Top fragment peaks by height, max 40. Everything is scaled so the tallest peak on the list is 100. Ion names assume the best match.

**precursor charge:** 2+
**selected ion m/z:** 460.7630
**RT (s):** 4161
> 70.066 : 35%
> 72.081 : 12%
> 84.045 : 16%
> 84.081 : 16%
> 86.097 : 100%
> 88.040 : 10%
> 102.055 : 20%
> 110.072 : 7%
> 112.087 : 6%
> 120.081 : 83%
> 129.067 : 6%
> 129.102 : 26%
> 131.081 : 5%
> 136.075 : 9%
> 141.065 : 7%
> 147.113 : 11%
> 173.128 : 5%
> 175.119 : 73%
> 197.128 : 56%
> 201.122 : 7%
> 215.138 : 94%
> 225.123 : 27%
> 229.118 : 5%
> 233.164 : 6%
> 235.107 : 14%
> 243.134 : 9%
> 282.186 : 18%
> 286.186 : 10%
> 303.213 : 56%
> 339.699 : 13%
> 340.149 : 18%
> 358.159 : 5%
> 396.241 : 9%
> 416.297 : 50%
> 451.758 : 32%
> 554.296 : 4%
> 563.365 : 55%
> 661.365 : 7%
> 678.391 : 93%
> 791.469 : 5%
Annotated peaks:
  84.045 Imm-E-H2O
  84.081 Imm-K-NH3
  86.097 Imm-L/I
  88.040 Imm-D
  102.055 a1
  112.087 Imm-R-NH3
  120.081 Imm-F
  175.119 y1
  201.122 internal LD-CO
  215.138 a2
  225.123 b2-H2O
  229.118 internal LD
  243.134 b2
  282.186 y4++
  286.186 y2-NH3
  303.213 y2
  339.699 y5++
  340.149 b3-H2O
  358.159 b3
  396.241 y6++
  416.297 y3
  451.758 p-H2O++
  563.365 y4
  661.365 y5-NH3
  678.391 y5
  791.469 y6
Candidates: {"ELDFIKR": 0.99}
Modified residues: none | Intensity explained: 80% | Backbone bonds with an ion: 6 of 6 | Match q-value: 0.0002 | Species: Mus musculus | Measured neutral mass: 919.511 Da | Stretches of unproven order: none

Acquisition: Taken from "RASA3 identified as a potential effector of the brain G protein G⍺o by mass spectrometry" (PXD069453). Organism of origin: Mus musculus. Sample conditions: material: whole brain lysate immunoprecipitate; treatment: anti-Gαo IP, GTPγS; dose: 100 µM nucleotide; extract: gel plug in-gel tryptic digest. The enzyme used for digestion was trypsin. Source instrument: Q Exactive Plus.